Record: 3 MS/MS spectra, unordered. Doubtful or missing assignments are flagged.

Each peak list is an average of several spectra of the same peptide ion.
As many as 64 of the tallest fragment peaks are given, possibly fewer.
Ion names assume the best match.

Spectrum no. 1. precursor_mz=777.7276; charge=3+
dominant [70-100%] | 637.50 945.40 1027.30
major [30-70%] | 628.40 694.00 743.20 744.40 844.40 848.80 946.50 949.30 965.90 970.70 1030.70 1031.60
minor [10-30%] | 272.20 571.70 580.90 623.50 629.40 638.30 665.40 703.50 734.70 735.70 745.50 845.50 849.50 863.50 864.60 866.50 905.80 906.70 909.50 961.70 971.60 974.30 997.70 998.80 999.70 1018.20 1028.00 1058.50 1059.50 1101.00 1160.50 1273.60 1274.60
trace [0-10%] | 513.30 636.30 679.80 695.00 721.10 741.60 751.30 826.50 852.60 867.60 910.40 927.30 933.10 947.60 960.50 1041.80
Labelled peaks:
272.20 → y2 +PR
513.30 → y4 +QL
628.40 → y5 +D
743.20 → y6 +D
844.40 → y7 +T
945.40 → y8 +T
1058.50 → y9 +I
848.80 → y15++
905.80 → y16++ +D
970.70 → y17++ +E
1027.30 → y18++ +L
1101.00 → y19++ +M[Oxidation]
636.30 → b5
960.50 → b8 +ARP
1160.50 → b10 +SL
580.90 → b10++
1273.60 → b11 +L
637.50 → b11++
694.00 → b12++ +I
852.60 → b15++ +TTD
1030.70 → b18++ +DQL
826.50 → y7-H2O
1018.20 → y18-H2O++
571.70 → b10-H2O++
629.40 → y5 iso1
845.50 → y7 iso1
946.50 → y8 iso1
1059.50 → y9 iso1
1274.60 → b11 iso1
Candidates:
1. MM[Oxidation]LEDARPSLLITTDDQLPR | possible
2. M[Oxidation]MLEDARPSLLITTDDQLPR | possible
The doubt is over which residue is modified.
Organism: Escherichia coli

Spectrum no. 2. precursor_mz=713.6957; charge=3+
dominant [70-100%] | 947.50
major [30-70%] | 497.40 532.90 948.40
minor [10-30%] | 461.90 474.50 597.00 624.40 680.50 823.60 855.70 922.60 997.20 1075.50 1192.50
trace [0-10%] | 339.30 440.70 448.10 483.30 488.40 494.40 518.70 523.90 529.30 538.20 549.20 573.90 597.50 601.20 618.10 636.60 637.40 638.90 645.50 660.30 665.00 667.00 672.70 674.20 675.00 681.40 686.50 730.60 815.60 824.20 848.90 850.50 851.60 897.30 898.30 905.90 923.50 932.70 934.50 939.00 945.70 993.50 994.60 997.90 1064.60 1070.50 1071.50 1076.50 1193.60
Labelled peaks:
494.40 → y4
680.50 → y5 +W
850.50 → y7 +GI
947.50 → y8 +P
474.50 → y8++
1075.50 → y9 +Q
573.90 → y10++ +A
922.60 → b8
461.90 → b8++
993.50 → b9 +A
497.40 → b9++
1064.60 → b10 +A
532.90 → b10++
1192.50 → b11 +Q
597.00 → b11++
645.50 → b12++ +P
730.60 → b14++ +GI
897.30 → b16++ +WM[Oxidation]
932.70 → b17++ +A
997.20 → b18++ +E
823.60 → b15++ or b7
681.40 → y5 iso1
851.60 → y7 iso1
923.50 → b8 iso1
948.40 → y8 iso1
994.60 → b9 iso1
1076.50 → y9 iso1
1193.60 → b11 iso1
Candidates:
1. M[Oxidation]SQHLPLVAAQPGIWM[Oxidation]AEK | confident
Elemental formula: C95H151N25O27S2; Monoisotopic mass: 2138.0653 Da; Organism: Escherichia coli

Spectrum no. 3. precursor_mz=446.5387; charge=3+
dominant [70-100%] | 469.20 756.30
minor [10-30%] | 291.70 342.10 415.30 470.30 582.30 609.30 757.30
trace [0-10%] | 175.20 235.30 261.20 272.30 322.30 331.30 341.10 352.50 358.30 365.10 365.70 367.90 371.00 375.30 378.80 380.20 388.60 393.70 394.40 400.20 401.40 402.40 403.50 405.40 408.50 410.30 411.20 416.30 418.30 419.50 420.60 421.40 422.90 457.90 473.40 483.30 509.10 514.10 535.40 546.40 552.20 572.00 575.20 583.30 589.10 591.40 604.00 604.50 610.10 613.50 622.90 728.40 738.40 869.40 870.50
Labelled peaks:
322.30 → y2 +M[Oxidation]R
469.20 → y3 +F
235.30 → y3++
582.30 → y4 +I
291.70 → y4++
365.10 → y5++ +F
393.70 → y6++ +G
546.40 → y9++ +YAA
552.20 → b5
609.30 → b6 +G
756.30 → b7 +F
378.80 → b7++
869.40 → b8 +I
509.10 → b9++ +F
470.30 → y3 iso1
583.30 → y4 iso1
757.30 → b7 iso1
870.50 → b8 iso1
Candidates:
1. MDYAAGFIFM[Oxidation]R | confident
Elemental formula: C61H88N14O16S2; Monoisotopic mass: 1336.5944 Da; Organism: Escherichia coli

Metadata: This one is from Escherichia coli. Fragmented using CID. MS2 resolution: low (0.5 m/z tolerance).